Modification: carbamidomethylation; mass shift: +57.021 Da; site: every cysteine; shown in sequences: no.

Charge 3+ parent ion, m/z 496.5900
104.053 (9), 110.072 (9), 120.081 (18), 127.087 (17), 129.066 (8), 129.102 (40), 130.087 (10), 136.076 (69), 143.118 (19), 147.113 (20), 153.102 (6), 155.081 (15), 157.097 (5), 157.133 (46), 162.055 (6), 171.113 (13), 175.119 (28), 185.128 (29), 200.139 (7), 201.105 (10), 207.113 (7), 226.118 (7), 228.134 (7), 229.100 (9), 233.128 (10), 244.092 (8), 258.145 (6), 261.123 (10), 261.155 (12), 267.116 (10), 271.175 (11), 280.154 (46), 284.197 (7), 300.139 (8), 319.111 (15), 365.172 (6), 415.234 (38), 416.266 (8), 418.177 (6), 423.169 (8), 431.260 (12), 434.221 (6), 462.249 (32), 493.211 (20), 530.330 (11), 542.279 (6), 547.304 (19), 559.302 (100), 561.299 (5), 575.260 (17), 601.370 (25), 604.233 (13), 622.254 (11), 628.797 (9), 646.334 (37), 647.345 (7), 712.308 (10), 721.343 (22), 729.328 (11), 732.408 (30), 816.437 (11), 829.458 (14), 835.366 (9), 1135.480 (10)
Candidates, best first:
  (+43.01)-VKCSGPGLSPGMVR	0.90
PTMs: carbamylation on the N-terminus | Precursor mass error: +6.5 ppm | Protein match: Filamin-A (FLNA, P21333) | Protein positions: 1451-1464 | Species: Homo sapiens | Measured neutral mass: 1486.748 Da
Fragment ions: 559.30 [y5], 280.15 [y5^2+], 646.33 [y6], 462.25 [y4], 175.12 [y1], 127.09 [b2-18^2+], 575.26 [b5], 729.33 [b7], 816.44 [y8], 271.18 [b2], 712.31 [b7-17], 104.05 [imm. M], 542.28 [y5-17], 258.15 [internal-GLS], 365.17 [b7^2+]

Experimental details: Sample source (organism): Homo sapiens. Sequential extraction of vein tissue: 0.5 M NaCl, 0.08% SDS, 4 M guanidine hydrochloride; in-solution tryptic digest; nanoLC-MS/MS on Q Exactive Plus, data-dependent acquisition. Experimental condition: material: saphenous vein tissue; clinical group: varicose vein; extract: 4 M guanidine hydrochloride extract. Protease: trypsin. The data were collected using HCD fragmentation.